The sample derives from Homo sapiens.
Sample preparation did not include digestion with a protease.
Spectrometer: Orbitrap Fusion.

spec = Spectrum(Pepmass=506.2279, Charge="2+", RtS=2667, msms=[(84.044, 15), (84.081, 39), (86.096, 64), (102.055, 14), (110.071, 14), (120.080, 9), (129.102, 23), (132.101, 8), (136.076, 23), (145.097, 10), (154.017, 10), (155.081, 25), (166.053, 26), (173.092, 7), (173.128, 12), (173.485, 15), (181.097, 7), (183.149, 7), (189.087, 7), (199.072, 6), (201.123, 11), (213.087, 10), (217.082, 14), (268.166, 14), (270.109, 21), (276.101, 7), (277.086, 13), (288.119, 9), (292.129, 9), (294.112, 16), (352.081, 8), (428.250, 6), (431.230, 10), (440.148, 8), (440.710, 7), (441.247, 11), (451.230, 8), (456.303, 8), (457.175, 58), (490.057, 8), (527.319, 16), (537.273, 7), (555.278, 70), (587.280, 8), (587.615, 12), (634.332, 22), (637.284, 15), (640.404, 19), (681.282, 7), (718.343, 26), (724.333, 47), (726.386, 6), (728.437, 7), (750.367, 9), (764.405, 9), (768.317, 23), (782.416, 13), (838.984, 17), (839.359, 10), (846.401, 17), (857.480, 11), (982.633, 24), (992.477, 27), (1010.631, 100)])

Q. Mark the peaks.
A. 166.053 = y(1) | 294.112 = y(2) | 457.175 = y(3) | 724.333 = y(6) | 839.359 = y(7) | 173.092 = b(2) | 288.119 = b(3) | 555.278 = b(6) | 718.343 = b(7) | 846.401 = b(8) | 102.055 = y(1)-CH4SO | 276.101 = y(2)-H2O | 277.086 = y(2)-NH3 | 440.148 = y(3)-NH3 | 155.081 = b(2)-H2O | 270.109 = b(3)-H2O | 537.273 = b(6)-H2O | 145.097 = a(2) | 189.087 = int TD-CO | 199.072 = int TD-H2O | 213.087 = int DP | 217.082 = int TD | 268.166 = int PGL | 292.129 = int YQ | 431.230 = int PGLY | 84.044 = Q-NH3 immonium | 86.096 = L/I immonium | 136.076 = Y immonium

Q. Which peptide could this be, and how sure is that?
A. {"ATDPGLYQM(ox)": "99%"}

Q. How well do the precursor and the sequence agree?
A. A theoretical m/z of 506.2262 puts the error at +3.3 ppm.